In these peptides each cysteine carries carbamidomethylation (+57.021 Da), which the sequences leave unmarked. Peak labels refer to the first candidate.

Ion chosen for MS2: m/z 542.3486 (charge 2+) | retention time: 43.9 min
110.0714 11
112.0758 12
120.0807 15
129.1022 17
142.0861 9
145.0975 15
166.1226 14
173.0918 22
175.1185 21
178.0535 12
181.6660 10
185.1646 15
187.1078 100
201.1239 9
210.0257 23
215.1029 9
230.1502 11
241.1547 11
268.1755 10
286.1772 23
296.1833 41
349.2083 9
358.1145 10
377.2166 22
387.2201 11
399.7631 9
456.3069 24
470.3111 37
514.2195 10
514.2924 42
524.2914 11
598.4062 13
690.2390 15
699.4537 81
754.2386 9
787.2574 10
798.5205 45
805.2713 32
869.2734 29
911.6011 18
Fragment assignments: 175.1185 [y1 +R] | 470.3111 [y4 +PVV] | 598.4062 [y5 +K] | 699.4537 [y6 +T] | 798.5205 [y7 +V] | 399.7631 [y7(2+)] | 911.6011 [y8 +L] | 456.3069 [y8(2+)] | 173.0918 [b2 +TA] | 286.1772 [b3 +L] | 145.0975 [a2]
ID: TALVTKPVVR (high)
PTMs: none
Molecular formula: C49H90N14O13
Share of listed intensity explained: 36%
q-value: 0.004
Protein: Protein translocase subunit SecE (secE, P9WGN7)

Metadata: This sample is of Mycobacterium tuberculosis H37Rv origin. Proteins were cut into peptides with trypsin. Instrument for these spectra: Orbitrap Eclipse.